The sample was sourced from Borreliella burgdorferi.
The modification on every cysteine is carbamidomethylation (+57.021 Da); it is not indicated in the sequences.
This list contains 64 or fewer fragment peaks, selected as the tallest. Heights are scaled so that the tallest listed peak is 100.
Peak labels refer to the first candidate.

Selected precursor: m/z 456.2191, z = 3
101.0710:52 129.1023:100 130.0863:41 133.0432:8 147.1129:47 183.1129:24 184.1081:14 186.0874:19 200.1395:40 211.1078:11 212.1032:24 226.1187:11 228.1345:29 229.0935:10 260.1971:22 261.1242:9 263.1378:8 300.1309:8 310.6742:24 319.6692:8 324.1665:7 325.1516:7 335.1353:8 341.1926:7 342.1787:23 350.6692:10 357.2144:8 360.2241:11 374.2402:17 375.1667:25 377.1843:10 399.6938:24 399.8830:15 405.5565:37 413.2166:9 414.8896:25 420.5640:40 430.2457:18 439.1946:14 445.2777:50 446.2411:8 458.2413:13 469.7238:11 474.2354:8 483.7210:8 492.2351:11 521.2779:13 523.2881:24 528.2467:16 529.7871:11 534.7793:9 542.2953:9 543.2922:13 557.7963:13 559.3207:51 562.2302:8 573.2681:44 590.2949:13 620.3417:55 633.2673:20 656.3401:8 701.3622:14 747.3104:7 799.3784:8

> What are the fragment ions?
129.10 y(1)-H2O+; 620.34 y(5)+; 147.11 y(1)+; 130.09 y(1)-NH3+; 310.67 y(5)++; 523.29 y(4)+; 633.27 b(6)+; 360.22 y(3)+; 133.04 a(1)+; 562.23 b(5)+; 747.31 b(7)+

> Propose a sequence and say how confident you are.
CDKTGANPYNVK - 99%

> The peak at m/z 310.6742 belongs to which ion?
The signal at m/z 310.6742 corresponds to y(5)++, namely the last 5 residues (PYNVK), charge 2+.

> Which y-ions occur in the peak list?
y1, y3, y4 and y5.

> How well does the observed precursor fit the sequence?
Theory gives m/z 456.2188; the error is then +0.6 ppm.